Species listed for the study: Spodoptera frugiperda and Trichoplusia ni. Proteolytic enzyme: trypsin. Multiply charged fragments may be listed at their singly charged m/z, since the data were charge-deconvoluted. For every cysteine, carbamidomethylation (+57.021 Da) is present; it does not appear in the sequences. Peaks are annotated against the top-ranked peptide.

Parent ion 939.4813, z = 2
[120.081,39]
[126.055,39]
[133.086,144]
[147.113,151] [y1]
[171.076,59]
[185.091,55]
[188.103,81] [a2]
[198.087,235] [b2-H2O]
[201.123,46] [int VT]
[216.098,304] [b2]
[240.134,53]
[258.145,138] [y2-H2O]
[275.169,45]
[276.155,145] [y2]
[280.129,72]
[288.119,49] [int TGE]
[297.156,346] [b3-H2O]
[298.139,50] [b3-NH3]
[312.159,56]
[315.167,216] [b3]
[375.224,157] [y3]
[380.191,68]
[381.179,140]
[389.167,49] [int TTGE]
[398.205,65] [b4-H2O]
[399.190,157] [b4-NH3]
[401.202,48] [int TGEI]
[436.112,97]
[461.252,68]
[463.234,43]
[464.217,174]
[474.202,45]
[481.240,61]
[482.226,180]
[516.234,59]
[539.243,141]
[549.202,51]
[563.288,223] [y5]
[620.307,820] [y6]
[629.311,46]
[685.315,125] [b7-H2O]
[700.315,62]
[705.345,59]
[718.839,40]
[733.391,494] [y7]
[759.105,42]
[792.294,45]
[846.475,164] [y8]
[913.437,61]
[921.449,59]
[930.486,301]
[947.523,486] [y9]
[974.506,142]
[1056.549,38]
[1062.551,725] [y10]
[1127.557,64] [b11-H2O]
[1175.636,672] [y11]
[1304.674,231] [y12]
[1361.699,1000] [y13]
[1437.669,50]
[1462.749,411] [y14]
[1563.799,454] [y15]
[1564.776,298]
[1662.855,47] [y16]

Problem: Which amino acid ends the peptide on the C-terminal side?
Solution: Lysine, K.

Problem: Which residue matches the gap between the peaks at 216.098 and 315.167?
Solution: With a residue mass of 99.068, valine (V) matches the gap of 99.069.

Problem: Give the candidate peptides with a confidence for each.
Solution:
#1 QSVTTGEIDTLLGGMVEK, probability 99%